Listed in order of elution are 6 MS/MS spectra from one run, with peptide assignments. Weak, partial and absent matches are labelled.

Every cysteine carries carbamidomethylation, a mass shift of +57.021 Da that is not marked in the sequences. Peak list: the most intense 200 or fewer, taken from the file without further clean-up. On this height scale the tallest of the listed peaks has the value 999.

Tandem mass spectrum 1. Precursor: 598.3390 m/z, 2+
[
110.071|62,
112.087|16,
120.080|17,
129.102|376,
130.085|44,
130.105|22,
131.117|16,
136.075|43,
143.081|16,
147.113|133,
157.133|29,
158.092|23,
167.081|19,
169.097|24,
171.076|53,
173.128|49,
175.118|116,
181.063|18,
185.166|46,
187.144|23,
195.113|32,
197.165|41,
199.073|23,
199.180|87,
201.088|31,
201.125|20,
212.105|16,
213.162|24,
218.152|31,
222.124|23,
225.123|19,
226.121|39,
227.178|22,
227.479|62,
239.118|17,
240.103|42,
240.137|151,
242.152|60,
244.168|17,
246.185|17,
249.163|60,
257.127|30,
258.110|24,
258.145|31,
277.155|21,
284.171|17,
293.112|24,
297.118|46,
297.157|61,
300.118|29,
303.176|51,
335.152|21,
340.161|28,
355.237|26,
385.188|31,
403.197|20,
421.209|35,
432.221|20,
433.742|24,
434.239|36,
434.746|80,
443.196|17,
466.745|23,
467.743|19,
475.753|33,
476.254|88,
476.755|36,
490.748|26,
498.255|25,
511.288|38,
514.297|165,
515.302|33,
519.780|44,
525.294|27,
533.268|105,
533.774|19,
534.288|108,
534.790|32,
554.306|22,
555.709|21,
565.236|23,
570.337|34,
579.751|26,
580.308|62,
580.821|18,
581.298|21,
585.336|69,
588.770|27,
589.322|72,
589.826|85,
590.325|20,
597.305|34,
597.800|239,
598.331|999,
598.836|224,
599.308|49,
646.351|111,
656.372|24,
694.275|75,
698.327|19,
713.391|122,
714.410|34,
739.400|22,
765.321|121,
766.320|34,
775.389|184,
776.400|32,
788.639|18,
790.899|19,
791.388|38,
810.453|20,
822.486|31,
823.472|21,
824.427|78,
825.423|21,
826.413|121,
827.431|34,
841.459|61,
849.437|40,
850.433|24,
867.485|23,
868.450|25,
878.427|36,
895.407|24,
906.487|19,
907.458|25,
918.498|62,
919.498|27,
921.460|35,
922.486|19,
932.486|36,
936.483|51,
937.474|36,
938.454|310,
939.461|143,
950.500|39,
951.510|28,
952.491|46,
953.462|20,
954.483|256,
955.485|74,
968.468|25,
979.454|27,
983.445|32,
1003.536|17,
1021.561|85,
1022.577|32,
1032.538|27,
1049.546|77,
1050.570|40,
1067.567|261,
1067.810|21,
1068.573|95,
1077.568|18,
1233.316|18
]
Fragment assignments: 129.102 y1-H2O, 130.085 y1-NH3, 130.105 y1-H2O isotope, 147.113 y1, 246.185 y2, 284.171 b5-H2O^2, 466.745 b8-H2O^2, 475.753 b8^2, 498.255 y4, 534.288 y9^2, 534.790 y9^2 isotope, 585.336 b5, 589.322 parent-H2O^2, 589.826 parent-NH3^2, 590.325 parent-NH3^2 isotope, 739.400 y6, 826.413 y7, 849.437 b7, 850.433 b7 isotope, 932.486 b8-H2O, 936.483 y8-H2O, 937.474 y8-NH3, 950.500 b8, 951.510 b8 isotope, 954.483 y8, 955.485 y8 isotope, 1021.561 a9, 1032.538 b9-NH3, 1049.546 b9, 1067.567 y9, 1068.573 y9 isotope
Rank 1: KLQSQIETVK plus a sodium ion in place of a proton (+21.982 Da), site not determined - strong, 90%
Looks chimeric with: LLQQGAAPAQAK (2+), giving 218.152 y2, 227.178 b2, 514.297 y5, 656.372 y7, 713.391 y8, 841.459 y9

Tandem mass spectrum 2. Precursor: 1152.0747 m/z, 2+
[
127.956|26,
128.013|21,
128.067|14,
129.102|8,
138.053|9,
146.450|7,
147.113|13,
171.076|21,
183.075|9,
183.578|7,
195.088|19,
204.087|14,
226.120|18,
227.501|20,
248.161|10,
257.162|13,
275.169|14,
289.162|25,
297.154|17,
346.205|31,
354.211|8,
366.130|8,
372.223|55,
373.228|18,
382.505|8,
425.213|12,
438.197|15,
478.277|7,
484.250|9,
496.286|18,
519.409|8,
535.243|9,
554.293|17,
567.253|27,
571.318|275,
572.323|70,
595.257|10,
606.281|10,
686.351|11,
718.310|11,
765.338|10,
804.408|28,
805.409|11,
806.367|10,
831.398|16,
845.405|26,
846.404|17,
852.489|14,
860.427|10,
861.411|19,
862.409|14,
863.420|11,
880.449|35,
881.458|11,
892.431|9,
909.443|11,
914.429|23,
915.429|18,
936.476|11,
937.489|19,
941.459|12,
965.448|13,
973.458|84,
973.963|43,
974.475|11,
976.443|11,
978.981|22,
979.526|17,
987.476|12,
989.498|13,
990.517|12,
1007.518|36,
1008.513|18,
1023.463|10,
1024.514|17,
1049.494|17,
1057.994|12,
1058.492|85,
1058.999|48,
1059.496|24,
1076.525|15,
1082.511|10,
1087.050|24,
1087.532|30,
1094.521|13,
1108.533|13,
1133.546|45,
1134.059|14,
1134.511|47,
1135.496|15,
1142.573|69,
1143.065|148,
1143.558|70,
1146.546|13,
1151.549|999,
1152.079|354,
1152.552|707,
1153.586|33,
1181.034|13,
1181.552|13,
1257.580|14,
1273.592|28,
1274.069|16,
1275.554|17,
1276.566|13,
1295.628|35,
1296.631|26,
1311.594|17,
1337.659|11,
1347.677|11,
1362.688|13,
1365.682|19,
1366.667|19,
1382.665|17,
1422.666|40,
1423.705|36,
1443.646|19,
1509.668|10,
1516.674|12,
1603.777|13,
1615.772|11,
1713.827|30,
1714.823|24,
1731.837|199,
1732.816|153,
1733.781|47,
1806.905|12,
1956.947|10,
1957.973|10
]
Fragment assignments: 129.102 y1-H2O, 147.113 y1, 226.120 internal PQ, 257.162 y2-H2O, 275.169 y2, 297.154 internal QAP, 346.205 y3, 425.213 internal QQAP, 438.197 internal PDPQ, 478.277 b4-H2O, 496.286 b4, 554.293 y5-NH3, 571.318 y5, 572.323 y5 isotope, 686.351 y6, 880.449 y8, 881.458 y8 isotope, 936.476 b8, 937.489 y9, 973.458 y19-NH3^2, 973.963 y19-NH3^2 isotope, 978.981 b19^2, 979.526 a9, 989.498 b9-H2O, 990.517 b9-NH3, 1007.518 b9, 1008.513 b9 isotope, 1024.514 y10, 1087.050 y21^2, 1087.532 b10-NH3, 1094.521 y11-NH3, 1142.573 parent-H2O^2, 1143.065 parent-NH3^2, 1143.558 parent-NH3^2 isotope, 1181.552 y12-NH3, 1295.628 y13, 1296.631 y13 isotope, 1347.677 b13-H2O, 1365.682 b13, 1366.667 y14, 1713.827 b17-H2O, 1714.823 b17-H2O isotope, 1731.837 b17, 1956.947 b19
Rank 1: EPLRPSQQAPSSSGPPDPQAQK picked at isotope +1 - very strong, 99%

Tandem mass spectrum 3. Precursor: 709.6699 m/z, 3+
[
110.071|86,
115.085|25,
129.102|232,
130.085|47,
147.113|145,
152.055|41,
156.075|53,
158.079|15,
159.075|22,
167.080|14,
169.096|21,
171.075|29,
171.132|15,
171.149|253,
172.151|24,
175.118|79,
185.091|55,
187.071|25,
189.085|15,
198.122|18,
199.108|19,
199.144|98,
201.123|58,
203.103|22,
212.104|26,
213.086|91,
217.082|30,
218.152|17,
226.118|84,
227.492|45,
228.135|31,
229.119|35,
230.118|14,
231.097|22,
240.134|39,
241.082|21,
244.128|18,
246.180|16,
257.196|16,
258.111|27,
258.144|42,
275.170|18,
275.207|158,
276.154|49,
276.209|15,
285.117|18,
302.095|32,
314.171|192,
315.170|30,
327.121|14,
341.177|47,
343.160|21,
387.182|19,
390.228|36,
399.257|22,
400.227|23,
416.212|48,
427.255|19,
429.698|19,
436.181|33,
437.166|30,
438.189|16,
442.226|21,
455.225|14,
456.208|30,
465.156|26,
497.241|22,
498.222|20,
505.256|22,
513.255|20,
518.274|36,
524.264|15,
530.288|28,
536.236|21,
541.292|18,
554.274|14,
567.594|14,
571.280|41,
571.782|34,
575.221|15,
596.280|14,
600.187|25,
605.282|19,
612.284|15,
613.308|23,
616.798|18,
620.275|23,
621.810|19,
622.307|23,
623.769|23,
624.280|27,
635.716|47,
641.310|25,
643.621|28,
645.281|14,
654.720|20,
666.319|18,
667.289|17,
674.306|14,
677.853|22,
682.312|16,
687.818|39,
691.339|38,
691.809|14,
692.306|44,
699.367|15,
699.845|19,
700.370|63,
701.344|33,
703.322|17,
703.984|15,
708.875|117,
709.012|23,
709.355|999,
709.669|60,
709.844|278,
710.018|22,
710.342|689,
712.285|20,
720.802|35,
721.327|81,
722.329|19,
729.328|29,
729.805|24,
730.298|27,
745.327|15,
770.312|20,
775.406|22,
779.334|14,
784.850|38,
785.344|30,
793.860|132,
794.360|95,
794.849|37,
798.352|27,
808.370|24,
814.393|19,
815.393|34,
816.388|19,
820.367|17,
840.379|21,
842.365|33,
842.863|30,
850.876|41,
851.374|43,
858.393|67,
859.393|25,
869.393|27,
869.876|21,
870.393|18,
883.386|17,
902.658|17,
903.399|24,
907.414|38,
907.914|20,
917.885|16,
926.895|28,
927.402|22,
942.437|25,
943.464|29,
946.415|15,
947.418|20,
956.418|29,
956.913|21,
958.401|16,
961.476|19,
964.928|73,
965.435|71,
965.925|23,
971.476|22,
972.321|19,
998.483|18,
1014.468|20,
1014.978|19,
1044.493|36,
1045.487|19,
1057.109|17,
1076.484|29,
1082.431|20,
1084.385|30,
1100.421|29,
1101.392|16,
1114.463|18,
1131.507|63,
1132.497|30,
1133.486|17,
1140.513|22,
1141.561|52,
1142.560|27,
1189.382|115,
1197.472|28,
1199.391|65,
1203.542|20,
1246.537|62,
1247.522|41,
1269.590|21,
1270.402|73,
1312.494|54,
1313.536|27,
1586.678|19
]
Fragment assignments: 110.071 H immonium, 129.102 y1-H2O, 130.085 y1-NH3, 147.113 y1, 171.149 a2, 172.151 a2 isotope, 199.144 b2, 244.128 y4-H2O^2, 257.196 y2-H2O, 275.207 y2, 276.209 y2 isotope, 314.171 b3, 343.160 internal DLN, 390.228 y3, 399.257 a4, 427.255 b4, 429.698 y7^2, 442.226 internal VDLN, 455.225 internal NPDK, 456.208 internal PDKN(+0.98), 505.256 y4, 524.264 b5-NH3, 541.292 b5, 605.282 y15^3, 620.275 y5, 623.769 y10^2, 643.621 y16^3, 687.818 y11^2, 703.322 y6-H2O, 703.984 parent-NH3^3, 709.669 parent^3, 721.327 y6, 722.329 y6 isotope, 745.327 y12^2, 784.850 y13-H2O^2, 793.860 y13^2, 794.360 y13^2 isotope, 840.379 y7-H2O, 842.365 y14-NH3^2, 842.863 y14-NH3^2 isotope, 850.876 y14^2, 851.374 y14^2 isotope, 858.393 y7, 859.393 y7 isotope, 869.393 b15^2, 907.414 y15^2, 907.914 y15^2 isotope, 917.885 b16-H2O^2, 926.895 b16^2, 927.402 b16^2 isotope, 956.418 y16-NH3^2, 956.913 y16-NH3^2 isotope, 964.928 y16^2, 965.435 y16^2 isotope, 971.476 y8, 1014.468 y17^2, 1014.978 y17^2 isotope, 1114.463 y9-NH3, 1131.507 y9, 1246.537 y10, 1269.590 b11, 1586.678 y13
Rank 1: VVDLNPDKN(+0.98)CIHTDDDKK - very strong, 99%

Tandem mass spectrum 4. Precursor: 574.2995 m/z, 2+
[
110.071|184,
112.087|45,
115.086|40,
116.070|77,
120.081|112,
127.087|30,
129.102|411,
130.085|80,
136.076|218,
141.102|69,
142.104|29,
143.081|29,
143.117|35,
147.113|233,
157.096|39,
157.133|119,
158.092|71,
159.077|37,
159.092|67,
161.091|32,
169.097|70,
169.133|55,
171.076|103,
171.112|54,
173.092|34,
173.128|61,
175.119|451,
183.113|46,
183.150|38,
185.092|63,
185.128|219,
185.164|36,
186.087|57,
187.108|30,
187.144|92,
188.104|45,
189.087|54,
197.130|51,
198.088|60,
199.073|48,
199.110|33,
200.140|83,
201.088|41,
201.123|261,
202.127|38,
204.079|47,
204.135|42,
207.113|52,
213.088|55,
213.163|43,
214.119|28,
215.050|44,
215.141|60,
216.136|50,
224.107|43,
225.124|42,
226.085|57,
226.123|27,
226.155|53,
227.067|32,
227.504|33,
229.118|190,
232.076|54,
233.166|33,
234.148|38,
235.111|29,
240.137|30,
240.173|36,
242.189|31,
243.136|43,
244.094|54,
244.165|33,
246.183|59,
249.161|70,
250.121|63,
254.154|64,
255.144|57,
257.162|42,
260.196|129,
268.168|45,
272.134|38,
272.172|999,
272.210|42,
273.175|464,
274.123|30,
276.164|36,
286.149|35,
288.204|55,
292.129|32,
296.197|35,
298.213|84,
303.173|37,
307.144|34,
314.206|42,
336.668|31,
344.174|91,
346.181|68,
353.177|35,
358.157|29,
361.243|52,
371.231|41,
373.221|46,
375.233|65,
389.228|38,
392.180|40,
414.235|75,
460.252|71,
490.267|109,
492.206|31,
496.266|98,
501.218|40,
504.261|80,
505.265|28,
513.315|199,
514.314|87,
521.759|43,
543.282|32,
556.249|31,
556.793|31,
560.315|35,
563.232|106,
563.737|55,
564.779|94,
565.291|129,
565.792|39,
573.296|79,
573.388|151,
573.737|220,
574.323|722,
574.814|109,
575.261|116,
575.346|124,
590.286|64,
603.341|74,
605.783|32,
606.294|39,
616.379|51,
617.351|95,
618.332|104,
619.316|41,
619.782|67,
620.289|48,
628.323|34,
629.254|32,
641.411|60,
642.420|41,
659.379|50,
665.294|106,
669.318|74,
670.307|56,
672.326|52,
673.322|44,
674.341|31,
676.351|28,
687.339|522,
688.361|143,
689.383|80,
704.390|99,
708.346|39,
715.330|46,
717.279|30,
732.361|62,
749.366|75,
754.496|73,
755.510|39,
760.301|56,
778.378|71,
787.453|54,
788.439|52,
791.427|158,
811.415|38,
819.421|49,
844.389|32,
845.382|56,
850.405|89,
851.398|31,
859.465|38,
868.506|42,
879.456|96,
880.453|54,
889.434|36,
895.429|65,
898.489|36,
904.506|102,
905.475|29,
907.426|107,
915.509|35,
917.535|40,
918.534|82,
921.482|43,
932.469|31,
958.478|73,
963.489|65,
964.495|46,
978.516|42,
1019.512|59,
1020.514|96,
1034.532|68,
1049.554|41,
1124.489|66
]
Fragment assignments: 112.087 R-NH3 immonium, 158.092 y1-NH3, 175.119 y1, 226.085 b2-H2O, 227.067 b2-NH3, 244.094 b2, 276.164 y2, 375.233 y3, 490.267 y4, 565.291 parent-H2O^2, 565.792 parent-H2O^2 isotope, 603.341 y5, 704.390 y6, 791.427 y7, 904.506 y8
Rank 1: QDLSTLDVTR - strong, 90%

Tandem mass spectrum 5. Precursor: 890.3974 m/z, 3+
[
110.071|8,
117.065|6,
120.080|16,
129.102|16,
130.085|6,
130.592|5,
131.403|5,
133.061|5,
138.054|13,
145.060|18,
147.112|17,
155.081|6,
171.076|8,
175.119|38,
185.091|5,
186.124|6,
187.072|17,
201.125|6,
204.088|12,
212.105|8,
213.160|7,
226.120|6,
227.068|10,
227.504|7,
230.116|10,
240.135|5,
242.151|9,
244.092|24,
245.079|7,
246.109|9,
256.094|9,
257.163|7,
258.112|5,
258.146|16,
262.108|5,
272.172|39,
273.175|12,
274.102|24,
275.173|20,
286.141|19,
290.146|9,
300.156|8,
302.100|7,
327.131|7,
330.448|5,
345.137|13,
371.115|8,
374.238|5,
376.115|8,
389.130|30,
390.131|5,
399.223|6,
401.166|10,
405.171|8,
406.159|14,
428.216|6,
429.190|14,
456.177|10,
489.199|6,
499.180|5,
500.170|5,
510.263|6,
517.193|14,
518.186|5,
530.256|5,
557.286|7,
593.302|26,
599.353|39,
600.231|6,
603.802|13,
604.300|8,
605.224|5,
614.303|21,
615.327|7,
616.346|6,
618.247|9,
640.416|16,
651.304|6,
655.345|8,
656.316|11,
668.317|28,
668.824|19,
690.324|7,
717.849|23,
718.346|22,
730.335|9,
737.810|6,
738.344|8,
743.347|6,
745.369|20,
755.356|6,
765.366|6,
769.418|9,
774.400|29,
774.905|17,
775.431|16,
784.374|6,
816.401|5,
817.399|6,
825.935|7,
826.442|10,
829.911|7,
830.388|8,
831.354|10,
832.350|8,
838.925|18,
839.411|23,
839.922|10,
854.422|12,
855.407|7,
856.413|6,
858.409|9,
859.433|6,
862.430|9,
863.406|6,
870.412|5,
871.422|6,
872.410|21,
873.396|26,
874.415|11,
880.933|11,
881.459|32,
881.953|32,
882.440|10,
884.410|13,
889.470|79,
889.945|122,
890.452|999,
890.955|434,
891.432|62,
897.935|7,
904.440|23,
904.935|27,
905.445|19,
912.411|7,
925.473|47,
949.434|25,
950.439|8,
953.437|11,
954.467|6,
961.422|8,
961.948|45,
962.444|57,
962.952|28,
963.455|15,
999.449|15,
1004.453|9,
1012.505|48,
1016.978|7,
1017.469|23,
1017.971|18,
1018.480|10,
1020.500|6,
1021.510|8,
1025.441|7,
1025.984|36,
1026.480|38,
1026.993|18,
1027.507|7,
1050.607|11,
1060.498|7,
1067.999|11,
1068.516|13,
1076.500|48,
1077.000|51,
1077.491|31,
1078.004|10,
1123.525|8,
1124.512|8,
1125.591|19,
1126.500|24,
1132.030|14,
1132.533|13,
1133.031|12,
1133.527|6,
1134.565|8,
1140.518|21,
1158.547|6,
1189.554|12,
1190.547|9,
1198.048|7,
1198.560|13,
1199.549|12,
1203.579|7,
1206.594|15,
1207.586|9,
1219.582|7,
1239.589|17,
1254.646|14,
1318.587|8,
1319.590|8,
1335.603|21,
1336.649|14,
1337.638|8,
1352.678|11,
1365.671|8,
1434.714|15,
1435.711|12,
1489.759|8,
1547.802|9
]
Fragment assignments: 117.065 a2, 120.080 F immonium, 129.102 y1-H2O, 130.085 y1-NH3, 145.060 b2, 147.112 y1, 185.091 internal PS, 187.072 internal GE, 212.105 internal QT-H2O, 213.160 internal LV, 230.116 internal QT, 244.092 internal DQ, 246.109 a3, 256.094 b3-H2O, 257.163 y2-H2O, 258.146 y2-NH3, 274.102 b3, 275.173 y2, 302.100 internal GED, 327.131 internal DQT-H2O, 345.137 internal DQT, 371.115 b4-H2O, 376.115 internal DME, 389.130 b4, 390.131 b4 isotope, 489.199 internal DMEL, 499.180 b5-H2O, 500.170 b5-NH3, 517.193 b5, 593.302 y5, 600.231 b6-H2O, 603.802 y11^2, 604.300 y11^2 isotope, 618.247 b6, 668.317 y12^2, 668.824 y12^2 isotope, 690.324 y6-H2O, 717.849 y13^2, 718.346 y13^2 isotope, 765.366 y7, 774.400 y14^2, 774.905 y14^2 isotope, 829.911 y15-H2O^2, 830.388 y15-NH3^2, 838.925 y15^2, 904.440 y16^2, 904.935 y16^2 isotope, 949.434 y9, 950.439 y9 isotope, 953.437 y17-NH3^2, 961.948 y17^2, 962.444 y17^2 isotope, 962.952 y17^2 2nd isotope, 963.455 y17^2 3rd isotope, 1016.978 y18-H2O^2, 1017.469 y18-NH3^2, 1017.971 y18-NH3^2 isotope, 1018.480 y18-NH3^2 2nd isotope, 1025.984 y18^2, 1026.480 y18^2 isotope, 1067.999 y19-NH3^2, 1076.500 y19^2, 1077.000 y19^2 isotope, 1132.030 y20-NH3^2, 1132.533 y20-NH3^2 isotope, 1133.031 y20-NH3^2 2nd isotope, 1133.527 y20-NH3^2 3rd isotope, 1140.518 y20^2, 1189.554 y11-NH3, 1198.048 y21^2, 1198.560 y21^2 isotope, 1206.594 y11, 1318.587 y12-NH3, 1319.590 y12-NH3 isotope, 1335.603 y12, 1434.714 y13, 1435.711 y13 isotope, 1547.802 y14
Rank 1: SGEDQTQDMELVETRPSGDGNFQK picked at isotope +1 - very strong, 99%

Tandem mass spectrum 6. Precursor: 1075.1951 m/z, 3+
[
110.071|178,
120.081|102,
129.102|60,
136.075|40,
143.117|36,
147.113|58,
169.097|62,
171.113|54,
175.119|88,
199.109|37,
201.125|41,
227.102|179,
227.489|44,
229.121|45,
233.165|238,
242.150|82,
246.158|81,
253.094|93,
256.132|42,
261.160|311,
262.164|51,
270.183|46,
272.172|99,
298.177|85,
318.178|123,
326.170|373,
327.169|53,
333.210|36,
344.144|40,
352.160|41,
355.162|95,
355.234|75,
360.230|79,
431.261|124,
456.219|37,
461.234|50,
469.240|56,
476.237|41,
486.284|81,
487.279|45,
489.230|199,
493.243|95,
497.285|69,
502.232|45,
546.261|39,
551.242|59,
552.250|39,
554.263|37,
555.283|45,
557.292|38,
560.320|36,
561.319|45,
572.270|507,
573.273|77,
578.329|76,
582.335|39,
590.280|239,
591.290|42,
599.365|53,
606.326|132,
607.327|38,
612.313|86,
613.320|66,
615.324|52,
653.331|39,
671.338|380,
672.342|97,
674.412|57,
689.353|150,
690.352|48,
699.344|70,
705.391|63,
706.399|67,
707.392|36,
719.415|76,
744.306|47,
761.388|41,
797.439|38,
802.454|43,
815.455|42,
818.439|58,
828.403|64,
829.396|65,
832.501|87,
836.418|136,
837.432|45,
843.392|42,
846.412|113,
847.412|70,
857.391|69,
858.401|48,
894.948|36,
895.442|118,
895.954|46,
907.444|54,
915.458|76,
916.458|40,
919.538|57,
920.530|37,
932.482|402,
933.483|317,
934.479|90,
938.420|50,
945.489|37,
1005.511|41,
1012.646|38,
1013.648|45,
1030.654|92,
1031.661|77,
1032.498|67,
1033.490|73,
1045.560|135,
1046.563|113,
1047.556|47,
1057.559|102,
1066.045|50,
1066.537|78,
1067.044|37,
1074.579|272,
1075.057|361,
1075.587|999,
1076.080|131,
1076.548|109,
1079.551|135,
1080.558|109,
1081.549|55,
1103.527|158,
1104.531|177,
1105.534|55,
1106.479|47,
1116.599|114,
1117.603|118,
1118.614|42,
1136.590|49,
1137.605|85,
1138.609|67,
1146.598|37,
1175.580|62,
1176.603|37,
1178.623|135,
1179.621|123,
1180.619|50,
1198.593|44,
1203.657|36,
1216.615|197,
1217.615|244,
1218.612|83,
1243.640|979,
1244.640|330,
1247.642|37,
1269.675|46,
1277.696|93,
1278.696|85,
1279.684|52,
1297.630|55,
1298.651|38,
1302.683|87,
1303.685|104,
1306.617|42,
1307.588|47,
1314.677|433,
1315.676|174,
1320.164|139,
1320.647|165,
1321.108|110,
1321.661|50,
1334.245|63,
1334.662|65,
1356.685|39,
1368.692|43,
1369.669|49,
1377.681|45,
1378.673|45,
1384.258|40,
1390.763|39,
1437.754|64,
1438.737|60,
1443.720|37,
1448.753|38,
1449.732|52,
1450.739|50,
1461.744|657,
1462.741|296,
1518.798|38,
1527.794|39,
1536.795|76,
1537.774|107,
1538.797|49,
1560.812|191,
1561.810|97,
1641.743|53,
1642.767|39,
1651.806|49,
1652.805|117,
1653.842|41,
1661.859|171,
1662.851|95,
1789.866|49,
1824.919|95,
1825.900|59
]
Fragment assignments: 110.071 H immonium, 120.081 F immonium, 129.102 y1-H2O, 147.113 y1, 233.165 a2, 261.160 b2, 262.164 b2 isotope, 333.210 y3, 360.230 b3, 431.261 b4, 493.243 y4, 606.326 y5, 607.327 y5 isotope, 705.391 y6, 706.399 y6 isotope, 857.391 b17-NH3^2, 919.538 y8, 1079.551 y9, 1080.558 y9 isotope, 1178.623 y10, 1179.621 y10 isotope, 1180.619 y10 2nd isotope, 1277.696 y11, 1278.696 y11 isotope, 1297.630 b12, 1537.774 y29^2
Rank 1: FIVAAGENMHQVASGSMDVVVCTLVLCSVK picked at isotope +2 - moderate, 80%; alternatively FIVAAGEN(+0.98)MHQVASGSMDVVVCTLVLCSVK picked at isotope +1 - very weak, 5%
Deamidation and a 13C precursor both add about 1 Da.

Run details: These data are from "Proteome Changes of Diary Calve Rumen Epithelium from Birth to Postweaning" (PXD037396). Organism of origin: Bos taurus. Conditions of this sample: strain: Holstein; material: rumen epithelium. Enzymatic digestion was performed using trypsin. The fragmentation method was HCD, and the measurements were made on Q Exactive HF.